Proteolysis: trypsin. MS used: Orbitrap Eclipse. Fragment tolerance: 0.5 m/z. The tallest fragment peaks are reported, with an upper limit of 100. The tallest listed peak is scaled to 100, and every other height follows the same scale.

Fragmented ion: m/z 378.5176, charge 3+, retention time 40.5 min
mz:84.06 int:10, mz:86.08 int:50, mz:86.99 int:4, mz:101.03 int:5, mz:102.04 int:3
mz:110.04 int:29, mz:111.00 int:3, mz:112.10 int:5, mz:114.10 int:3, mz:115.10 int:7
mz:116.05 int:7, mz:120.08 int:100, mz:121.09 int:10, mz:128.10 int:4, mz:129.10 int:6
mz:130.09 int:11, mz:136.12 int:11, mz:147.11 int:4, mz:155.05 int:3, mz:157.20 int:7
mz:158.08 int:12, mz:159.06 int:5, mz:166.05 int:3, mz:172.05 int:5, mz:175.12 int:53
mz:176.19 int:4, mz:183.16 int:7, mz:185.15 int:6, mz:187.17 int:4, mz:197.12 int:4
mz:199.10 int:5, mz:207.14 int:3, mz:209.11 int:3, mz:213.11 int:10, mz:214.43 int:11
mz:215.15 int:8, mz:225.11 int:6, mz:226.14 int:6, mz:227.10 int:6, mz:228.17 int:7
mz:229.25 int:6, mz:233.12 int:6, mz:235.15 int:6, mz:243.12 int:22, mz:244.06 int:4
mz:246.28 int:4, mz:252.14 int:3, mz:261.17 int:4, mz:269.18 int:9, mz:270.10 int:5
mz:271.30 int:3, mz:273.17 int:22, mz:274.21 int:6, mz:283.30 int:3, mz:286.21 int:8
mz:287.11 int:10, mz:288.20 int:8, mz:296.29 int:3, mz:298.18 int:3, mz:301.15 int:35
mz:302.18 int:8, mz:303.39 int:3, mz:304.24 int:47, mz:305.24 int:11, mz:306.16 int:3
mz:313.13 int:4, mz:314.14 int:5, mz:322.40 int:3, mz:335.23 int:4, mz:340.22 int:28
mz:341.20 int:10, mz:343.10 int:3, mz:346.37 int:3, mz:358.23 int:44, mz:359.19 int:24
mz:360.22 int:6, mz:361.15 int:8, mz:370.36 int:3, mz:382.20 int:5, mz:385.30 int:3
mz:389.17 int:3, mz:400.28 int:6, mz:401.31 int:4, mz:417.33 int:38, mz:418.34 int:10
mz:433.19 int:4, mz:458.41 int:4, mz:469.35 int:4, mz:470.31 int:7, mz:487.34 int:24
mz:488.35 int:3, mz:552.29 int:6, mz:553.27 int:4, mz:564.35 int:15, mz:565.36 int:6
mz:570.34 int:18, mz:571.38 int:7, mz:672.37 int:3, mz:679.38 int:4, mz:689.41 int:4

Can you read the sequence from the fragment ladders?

Precursor (3+) at m/z 378.5176: neutral mass 1132.531 Da.

Reading the y ions from the C-terminus, with water plus a proton (19.018) as the start:
y1 175.12: +156.10 = R
y2 304.24: +129.12 = E
y3 417.33: +113.09 = L/I
y4 564.35: +147.02 = F
y5 679.38: +115.03 = D
Whole peptide (MH+) minus the last y ion: 454.16 = residues left unassigned

Reading from the N-terminal end, the b series starts at a proton (1.007):
b2 301.15: +300.14 = a mass that would fit H + Y, or N + W
b3 358.23: +57.08 = G
b5 570.34: +212.11 = a mass that would fit D + P, or L/I + V

The complement of y 679.38 lies 96.94 from b 358.23: P

The steps fix {300.14}GPDFLER, where a mass stands for residues that they leave open. Mass does not tell L from I, so L stands for either.

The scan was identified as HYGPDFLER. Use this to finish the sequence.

300.14 Da is HY, whose residues add up to 300.122.
Whole peptide: calculated 1132.530 Da, measured 1132.531.

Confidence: secure
Assignments: 175.12 [y1]; 304.24 [y2]; 417.33 [y3]; 564.35 [y4]; 679.38 [y5]; 301.15 [b2]; 358.23 [b3]; 570.34 [b5]; 158.08 [y1-17]; 287.11 [y2-17]; 273.17 [a2]; 340.22 [y5^2 or b3-18]; 86.08 [immonium L/I]; 110.04 [immonium H]; 120.08 [immonium F]; 136.12 [immonium Y]; 418.34 [y3 iso1]; 565.36 [y4 iso1]; 571.38 [b5 iso1]